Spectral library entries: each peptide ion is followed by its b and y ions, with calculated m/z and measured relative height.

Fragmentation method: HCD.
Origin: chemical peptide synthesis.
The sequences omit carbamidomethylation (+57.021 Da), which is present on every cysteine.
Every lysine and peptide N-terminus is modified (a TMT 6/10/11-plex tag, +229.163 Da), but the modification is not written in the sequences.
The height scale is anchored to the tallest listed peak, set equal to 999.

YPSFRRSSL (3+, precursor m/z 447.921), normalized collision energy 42
(132.102, 100) [y1]
(219.134, 30) [y2]
(383.222, 20) [y6^2]
(393.234, 999) [b1]
(440.748, 30) [b5^2]
(462.267, 60) [y4]
(475.264, 100) [y8^2]
(490.286, 30) [b2]
(577.318, 140) [b3]
(724.387, 20) [b4]
(949.521, 20) [y8]

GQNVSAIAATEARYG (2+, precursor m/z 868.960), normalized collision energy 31
(466.241, 999) [y4]
(529.293, 250) [b3]
(628.362, 500) [b4]
(715.394, 250) [b5]
(749.912, 749) [b13^2]
(786.431, 500) [b6]
(838.405, 500) [y8]
(899.515, 500) [b7]
(970.552, 250) [b8]
(1109.559, 500) [y11]

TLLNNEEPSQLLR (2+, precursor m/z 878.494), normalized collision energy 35
(175.119, 529) [y1]
(288.203, 60) [y2]
(331.218, 659) [b1]
(401.287, 50) [y3]
(444.302, 649) [b2]
(557.386, 490) [b3]
(671.429, 290) [b4]
(713.430, 999) [y6]
(785.472, 130) [b5]
(842.473, 320) [y7]
(914.514, 360) [b6]
(971.516, 130) [y8]
(1043.557, 829) [b7]
(1085.559, 310) [y9]
(1199.601, 519) [y10]
(1227.642, 80) [b9]
(1312.686, 410) [y11]
(1355.700, 110) [b10]
(1425.770, 410) [y12]
(1468.785, 80) [b11]
(1581.869, 240) [b12]

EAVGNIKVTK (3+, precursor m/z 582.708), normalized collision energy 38
(359.213, 869) [b1]
(376.276, 679) [y1]
(430.250, 689) [b2]
(467.328, 450) [y4^2]
(477.323, 819) [y2]
(523.871, 220) [y5^2]
(529.318, 480) [b3]
(576.392, 759) [y3]
(580.892, 230) [y6^2]
(585.866, 999) [b7^2]
(609.403, 779) [y7^2]
(635.400, 410) [b8^2]
(658.937, 450) [y8^2]
(685.924, 270) [b9^2]
(694.456, 959) [y9^2]
(700.383, 450) [b5]
(813.467, 230) [b6]
(933.650, 160) [y4]
(1160.777, 60) [y6]
(1217.798, 50) [y7]

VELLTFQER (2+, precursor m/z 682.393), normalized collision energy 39
(175.119, 999) [y1]
(304.162, 110) [y2]
(329.239, 340) [b1]
(458.281, 629) [b2]
(571.365, 599) [b3]
(684.449, 549) [b4]
(785.497, 509) [b5]
(793.420, 210) [y6]
(906.504, 270) [y7]
(932.565, 150) [b6]
(1035.547, 410) [y8]
(1189.667, 240) [b8]

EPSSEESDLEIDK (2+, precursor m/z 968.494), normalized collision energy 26
(359.213, 999) [b1]
(376.276, 939) [y1]
(456.266, 20) [b2]
(491.303, 170) [y2]
(543.298, 50) [b3]
(604.387, 170) [y3]
(630.330, 40) [b4]
(733.429, 80) [y4]
(759.372, 90) [b5]
(789.391, 310) [y12^2]
(846.513, 300) [y5]
(888.415, 90) [b6]
(961.540, 30) [y6]
(975.447, 20) [b7]
(1048.572, 80) [y7]
(1090.474, 190) [b8]
(1203.558, 30) [b9]
(1445.684, 20) [b11]
(1560.711, 70) [b12]
(1577.774, 80) [y12]

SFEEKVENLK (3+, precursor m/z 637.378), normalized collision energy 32
(317.202, 320) [b1]
(376.276, 659) [y1]
(464.271, 170) [b2]
(489.360, 230) [y2]
(540.310, 559) [b5^2]
(589.845, 659) [b6^2]
(593.313, 310) [b3]
(594.889, 709) [y6^2]
(603.403, 629) [y3]
(654.366, 999) [b7^2]
(659.411, 420) [y7^2]
(711.387, 639) [b8^2]
(722.356, 340) [b4]
(723.932, 290) [y8^2]
(732.445, 500) [y4]
(767.930, 390) [b9^2]
(797.466, 490) [y9^2]
(831.514, 280) [y5]

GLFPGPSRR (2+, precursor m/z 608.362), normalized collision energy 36
(175.119, 999) [y1]
(287.192, 113) [b1]
(331.220, 21) [y2]
(335.193, 10) [y6^2]
(400.276, 268) [b2]
(515.305, 21) [y4]
(521.306, 185) [b8^2]
(547.344, 412) [b3]
(572.326, 21) [y5]
(644.397, 10) [b4]
(669.379, 144) [y6]
(701.418, 144) [b5]
(816.448, 62) [y7]
(885.503, 51) [b7]
(929.532, 21) [y8]
(1041.604, 402) [b8]

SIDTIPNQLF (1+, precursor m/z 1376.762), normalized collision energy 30
(317.202, 60) [b1]
(430.286, 80) [b2]
(545.313, 529) [b3]
(618.325, 150) [y5]
(646.361, 959) [b4]
(759.445, 999) [b5]
(970.541, 70) [b7]
(1098.599, 100) [b8]
(1211.683, 50) [b9]

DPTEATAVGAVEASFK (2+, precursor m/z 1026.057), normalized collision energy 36
(345.197, 999) [b1]
(376.276, 689) [y1]
(442.250, 40) [b2]
(523.344, 220) [y2]
(543.298, 90) [b3]
(610.376, 270) [y3]
(672.340, 290) [b4]
(681.413, 290) [y4]
(743.377, 200) [b5]
(810.456, 210) [y5]
(844.425, 220) [b6]
(909.524, 130) [y6]
(915.462, 280) [b7]
(980.561, 70) [y7]
(1014.531, 190) [b8]
(1037.583, 330) [y8]
(1071.552, 90) [b9]
(1136.651, 130) [y9]
(1142.589, 90) [b10]
(1207.688, 80) [y10]
(1241.657, 50) [b11]
(1308.736, 60) [y11]
(1370.700, 30) [b12]
(1379.773, 60) [y12]
(1706.916, 30) [y15]

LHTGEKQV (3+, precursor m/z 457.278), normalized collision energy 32
(240.660, 488) [b2^2]
(246.145, 71) [y2]
(291.184, 440) [b3^2]
(319.695, 321) [b4^2]
(343.254, 523) [b1]
(384.216, 619) [b5^2]
(445.761, 95) [y6^2]
(480.313, 904) [b2]
(562.845, 999) [b6^2]
(603.403, 488) [y3]
(626.874, 83) [b7^2]
(638.382, 107) [b4]
(732.445, 155) [y4]
(767.425, 95) [b5]
(789.467, 393) [y5]
(890.514, 107) [y6]

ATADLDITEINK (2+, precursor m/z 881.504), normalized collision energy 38
(301.207, 450) [b1]
(376.276, 450) [y1]
(402.255, 350) [b2]
(473.292, 240) [b3]
(490.319, 539) [y2]
(588.319, 969) [b4]
(603.403, 320) [y3]
(701.403, 160) [b5]
(732.445, 170) [y4]
(816.430, 999) [b6]
(833.493, 270) [y5]
(929.514, 190) [b7]
(946.577, 240) [y6]
(1030.562, 110) [b8]
(1061.604, 100) [y7]
(1159.604, 190) [b9]
(1174.688, 140) [y8]
(1272.688, 90) [b10]
(1289.715, 50) [y9]
(1360.752, 40) [y10]
(1386.731, 30) [b11]
(1461.800, 40) [y11]